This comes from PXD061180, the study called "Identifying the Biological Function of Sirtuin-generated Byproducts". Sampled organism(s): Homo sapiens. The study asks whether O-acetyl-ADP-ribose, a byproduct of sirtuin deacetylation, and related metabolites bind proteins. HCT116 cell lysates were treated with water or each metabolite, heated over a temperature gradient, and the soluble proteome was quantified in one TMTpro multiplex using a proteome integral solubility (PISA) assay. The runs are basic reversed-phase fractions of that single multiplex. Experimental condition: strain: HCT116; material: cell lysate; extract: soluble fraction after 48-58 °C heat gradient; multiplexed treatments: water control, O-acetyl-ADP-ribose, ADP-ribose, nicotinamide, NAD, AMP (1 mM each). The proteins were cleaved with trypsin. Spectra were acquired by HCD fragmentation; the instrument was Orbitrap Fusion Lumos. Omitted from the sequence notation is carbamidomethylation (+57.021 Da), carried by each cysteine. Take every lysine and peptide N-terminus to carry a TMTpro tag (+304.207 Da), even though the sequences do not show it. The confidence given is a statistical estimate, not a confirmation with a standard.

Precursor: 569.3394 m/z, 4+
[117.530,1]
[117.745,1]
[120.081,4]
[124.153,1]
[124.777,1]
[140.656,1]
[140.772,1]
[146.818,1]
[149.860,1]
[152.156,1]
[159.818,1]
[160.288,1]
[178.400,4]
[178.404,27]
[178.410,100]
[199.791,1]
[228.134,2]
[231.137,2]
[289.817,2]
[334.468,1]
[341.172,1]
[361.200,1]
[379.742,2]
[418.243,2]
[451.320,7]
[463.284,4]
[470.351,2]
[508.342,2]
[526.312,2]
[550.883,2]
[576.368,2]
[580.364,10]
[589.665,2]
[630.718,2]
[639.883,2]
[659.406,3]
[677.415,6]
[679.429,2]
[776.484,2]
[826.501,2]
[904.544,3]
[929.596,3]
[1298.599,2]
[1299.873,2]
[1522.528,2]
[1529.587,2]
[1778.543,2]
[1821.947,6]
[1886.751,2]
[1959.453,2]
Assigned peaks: {"y1": 451.32, "y2": 580.36, "y3": 679.43, "y4": 826.50, "b2": 463.28, "b3": 576.37, "b4": 677.42, "b5": 776.48, "b6": 904.54, "b4-H2O": 659.41, "imm(F)": 120.08}
Sequence: SALTVQFVQGIFVEK
Conf.: 0.99
Next best: none in contention
Explained intensity: 19% | Precursor neutral mass: 2273.328 Da